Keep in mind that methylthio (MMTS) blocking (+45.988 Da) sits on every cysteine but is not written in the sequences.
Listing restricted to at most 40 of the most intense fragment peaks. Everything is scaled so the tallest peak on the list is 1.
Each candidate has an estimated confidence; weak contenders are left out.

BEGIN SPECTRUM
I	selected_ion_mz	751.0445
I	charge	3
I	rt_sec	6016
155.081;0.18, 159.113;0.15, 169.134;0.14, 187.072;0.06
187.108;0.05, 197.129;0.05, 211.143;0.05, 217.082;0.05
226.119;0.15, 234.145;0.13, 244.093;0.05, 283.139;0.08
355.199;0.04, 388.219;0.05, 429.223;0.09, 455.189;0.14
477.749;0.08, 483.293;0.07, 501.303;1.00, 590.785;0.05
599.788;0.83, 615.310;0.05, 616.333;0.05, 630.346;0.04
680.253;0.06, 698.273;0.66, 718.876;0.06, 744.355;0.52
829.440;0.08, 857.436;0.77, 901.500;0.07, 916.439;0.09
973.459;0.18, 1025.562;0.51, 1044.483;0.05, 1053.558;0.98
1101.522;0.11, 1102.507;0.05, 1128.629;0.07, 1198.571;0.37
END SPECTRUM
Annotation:
234.145  y_2 +SK
501.303  y_5 +PGL
616.333  y_6 +D
916.439  y_10
973.459  y_11 +G
1101.522  y_13 +GA
1198.571  y_14 +P
599.788  y_14 2+
615.310  b_5
744.355  b_6 +E
857.436  b_7 +L
429.223  b_7 2+
477.749  b_8 2+ +P
1053.558  b_9 +V
483.293  y_5-H2O
590.785  y_14-H2O 2+
829.440  a_7
1025.562  a_9
155.081  internal-PG
169.134  internal-PV-CO
197.129  internal-PV
211.143  internal-LP
217.082  internal-ES
226.119  internal-PGA
283.139  internal-PGAG
355.199  internal-PGLS
455.189  internal-PGAGGD
Top candidate: RESELELPVPGAGGDGADPGLSK
Match confidence: very high
Formula: C95H155N27O36 | Calculated mass: 2250.1128 Da | Mass error: -0.5 ppm | Intensity explained: 83% | Cleavages seen: 11 of 22 | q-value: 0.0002 | Protein match: Isoform 6 of RNA binding protein fox-1 homolog 2 (RBFOX2, O43251-6) | Taxon: Homo sapiens | Observed mass: 2250.112 Da | Stretches of unproven order: R1-L5, G11-A12, G14-A17, P19-L21, S22-K23
Likely interfering peptide: DAGEGGLSLAIEGPSK [z=2] - b_2 187.072, b_3 244.093, y_4 388.219, y_6 630.346, y_9 901.500, y_12 1128.629

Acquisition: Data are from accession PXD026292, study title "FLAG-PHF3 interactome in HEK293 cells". Sampled organism(s): Homo sapiens. Experimental condition: strain: HEK293T; material: cells (anti-FLAG immunoprecipitate); time: 48 h after transfection. Enzymatic digestion was performed using trypsin. The peptide ions were fragmented by HCD; the mass spectrometer was Q Exactive.